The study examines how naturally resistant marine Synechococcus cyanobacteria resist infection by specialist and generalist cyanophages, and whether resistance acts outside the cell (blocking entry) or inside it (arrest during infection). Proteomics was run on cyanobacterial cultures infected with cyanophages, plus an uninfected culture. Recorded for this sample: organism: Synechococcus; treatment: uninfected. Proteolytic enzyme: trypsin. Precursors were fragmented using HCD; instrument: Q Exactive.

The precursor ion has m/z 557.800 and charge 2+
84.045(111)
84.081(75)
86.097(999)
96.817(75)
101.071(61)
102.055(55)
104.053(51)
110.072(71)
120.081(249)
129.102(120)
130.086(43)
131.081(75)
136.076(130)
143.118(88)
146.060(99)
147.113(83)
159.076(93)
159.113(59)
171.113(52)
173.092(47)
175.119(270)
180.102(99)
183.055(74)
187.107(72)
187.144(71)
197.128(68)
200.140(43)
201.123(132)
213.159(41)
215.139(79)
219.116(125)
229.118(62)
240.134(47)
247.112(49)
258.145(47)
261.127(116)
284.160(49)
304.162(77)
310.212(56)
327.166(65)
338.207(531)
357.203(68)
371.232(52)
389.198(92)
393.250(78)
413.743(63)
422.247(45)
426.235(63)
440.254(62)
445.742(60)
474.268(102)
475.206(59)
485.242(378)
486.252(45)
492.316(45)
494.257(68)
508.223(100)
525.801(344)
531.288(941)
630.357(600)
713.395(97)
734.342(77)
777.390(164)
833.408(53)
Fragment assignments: 86.097 [immonium L/I], 531.288 [y5], 630.357 [y6], 338.207 [b3], 485.242 [b4], 525.801 [precursor-CH4SO++], 175.119 [y1], 777.390 [y7], 219.116 [internal M[Oxidation]V-CO], 261.127 [internal LM[Oxidation]], 84.045 [a1], 474.268 [y4], 713.395 [y7-CH4SO], 389.198 [y7++], 143.118 [internal GI-CO], 304.162 [y2], 357.203 [y7-CH4SO++], 197.128 [a2], 413.743 [y8-CH4SO++], 101.071 [immonium Q], 445.742 [y8++], 310.212 [a3], 102.055 [immonium E], 171.113 [internal GI], 104.053 [immonium M], 247.112 [internal M[Oxidation]V]
Assignment: [Gln->pyro-Glu]-QLLM[Oxidation]VGGIER - confident
Formula: C48H83N13O15S; Calculated mass: 1113.5852 Da; Share of listed intensity explained: 66%; Bonds covered: 7 of 9